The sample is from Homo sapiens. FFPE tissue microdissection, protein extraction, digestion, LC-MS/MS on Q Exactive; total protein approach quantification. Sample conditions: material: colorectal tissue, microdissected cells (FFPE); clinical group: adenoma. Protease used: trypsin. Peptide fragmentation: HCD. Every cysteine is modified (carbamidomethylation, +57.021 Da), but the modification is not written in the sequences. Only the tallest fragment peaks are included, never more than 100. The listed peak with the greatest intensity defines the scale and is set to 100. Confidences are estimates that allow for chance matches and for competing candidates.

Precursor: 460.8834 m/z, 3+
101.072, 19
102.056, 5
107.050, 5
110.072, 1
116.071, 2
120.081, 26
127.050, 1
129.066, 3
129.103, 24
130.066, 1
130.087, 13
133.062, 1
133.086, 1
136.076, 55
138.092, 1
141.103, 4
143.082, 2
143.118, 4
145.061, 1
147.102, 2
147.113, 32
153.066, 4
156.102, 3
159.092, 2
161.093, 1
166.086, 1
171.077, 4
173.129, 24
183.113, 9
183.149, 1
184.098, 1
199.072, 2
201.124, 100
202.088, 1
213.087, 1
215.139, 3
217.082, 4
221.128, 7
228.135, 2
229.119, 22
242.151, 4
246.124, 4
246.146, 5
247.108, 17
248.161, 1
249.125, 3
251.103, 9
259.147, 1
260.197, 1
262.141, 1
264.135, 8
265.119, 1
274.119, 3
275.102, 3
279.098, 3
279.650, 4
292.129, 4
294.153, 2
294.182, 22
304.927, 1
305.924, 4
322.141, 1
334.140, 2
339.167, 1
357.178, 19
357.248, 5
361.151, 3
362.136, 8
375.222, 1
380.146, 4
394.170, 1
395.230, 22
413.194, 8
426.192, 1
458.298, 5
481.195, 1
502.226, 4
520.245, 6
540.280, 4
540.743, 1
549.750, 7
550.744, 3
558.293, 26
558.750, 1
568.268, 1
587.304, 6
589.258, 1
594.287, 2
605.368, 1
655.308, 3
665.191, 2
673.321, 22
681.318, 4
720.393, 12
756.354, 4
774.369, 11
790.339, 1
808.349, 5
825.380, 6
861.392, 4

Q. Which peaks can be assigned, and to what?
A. 147.113: y1, 294.182: y2, 395.230: y3, 558.293: y4, 279.650: y4 2+, 673.321: y5, 774.369: y6, 229.119: b2, 357.178: b3, 520.245: b4, 129.103: y1-H2O, 130.087: y1-NH3, 540.280: y4-H2O, 655.308: y5-H2O, 756.354: y6-H2O, 339.167: b3-H2O, 502.226: b4-H2O, 589.258: b5-H2O, 201.124: a2, 199.072: internal TD-H2O, 217.082: internal TD, 221.128: internal TF-CO, 242.151: internal LQ, 247.108: internal YT-H2O, 249.125: internal TF, 251.103: internal YS, 264.135: internal QY-CO, 265.119: internal YT, 279.098: internal DY, 292.129: internal QY, 362.136: internal TDY-H2O, 380.146: internal TDY, 481.195: internal TDYT, 101.072: imm Q, 120.081: imm F, 136.076: imm Y

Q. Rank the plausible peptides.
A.
#1 DLQYSTDYTFK (prob. 0.99)

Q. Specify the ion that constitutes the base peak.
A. The ion observed at m/z 201.124 is a2. It represents the first 2 residues (DL), charge 1+, minus CO.

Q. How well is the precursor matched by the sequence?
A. The error is +2.8 ppm relative to the theoretical m/z of 460.8821.

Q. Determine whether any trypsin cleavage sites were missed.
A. None present.

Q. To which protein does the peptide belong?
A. Receptor-type tyrosine-protein phosphatase C (PTPRC, P08575), residues 543 to 553.